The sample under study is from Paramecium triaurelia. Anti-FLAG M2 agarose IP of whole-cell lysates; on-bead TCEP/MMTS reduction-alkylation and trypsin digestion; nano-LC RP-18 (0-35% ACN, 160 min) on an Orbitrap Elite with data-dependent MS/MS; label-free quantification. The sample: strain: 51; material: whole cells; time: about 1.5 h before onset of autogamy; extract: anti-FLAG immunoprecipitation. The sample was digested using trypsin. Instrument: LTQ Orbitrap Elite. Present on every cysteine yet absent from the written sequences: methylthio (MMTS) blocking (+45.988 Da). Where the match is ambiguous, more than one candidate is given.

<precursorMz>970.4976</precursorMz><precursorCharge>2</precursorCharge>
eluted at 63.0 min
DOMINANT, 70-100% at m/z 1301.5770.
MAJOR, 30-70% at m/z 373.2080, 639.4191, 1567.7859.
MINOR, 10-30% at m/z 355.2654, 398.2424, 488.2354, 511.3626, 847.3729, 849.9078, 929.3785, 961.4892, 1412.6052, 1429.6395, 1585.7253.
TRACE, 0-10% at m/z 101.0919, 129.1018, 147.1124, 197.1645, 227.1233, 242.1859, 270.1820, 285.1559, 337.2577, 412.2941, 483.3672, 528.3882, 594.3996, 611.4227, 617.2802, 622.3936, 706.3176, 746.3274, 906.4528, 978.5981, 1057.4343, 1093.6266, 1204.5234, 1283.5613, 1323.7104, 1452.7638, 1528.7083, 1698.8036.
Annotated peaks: {"147.1124": "y1", "373.2080": "y3", "488.2354": "y4", "617.2802": "y5", "746.3274": "y6", "847.3729": "y7", "1204.5234": "y10", "1301.5770": "y11", "1429.6395": "y12", "1528.7083": "y13", "1585.7253": "y14", "1698.8036": "y15", "849.9078": "y15^2", "906.4528": "y16^2", "242.1859": "b2", "355.2654": "b3", "412.2941": "b4", "511.3626": "b5", "639.4191": "b6", "978.5981": "b9", "1093.6266": "b10", "1323.7104": "b12", "1452.7638": "b13", "1567.7859": "b14", "129.1018": "y1-18", "1283.5613": "y11-18", "1412.6052": "y12-17", "706.3176": "y12-18^2", "337.2577": "b3-18", "622.3936": "b6-17", "483.3672": "a5", "611.4227": "a6", "961.4892": "precursor-18^2", "270.1820": "internal IGV", "285.1559": "internal GVQ", "398.2424": "internal IGVQ"}
Best hit: KLIGVQPEIDTEEDPEK (confidence 0.99)
Formula: C84H138N20O32
Monoisotopic mass: 1938.9786 Da
Precursor mass error: +1.1 ppm
Intensity explained: 94%
Cleavages seen: 14 of 16
Order not fixed by the main ion series: E8-I9, P15-E16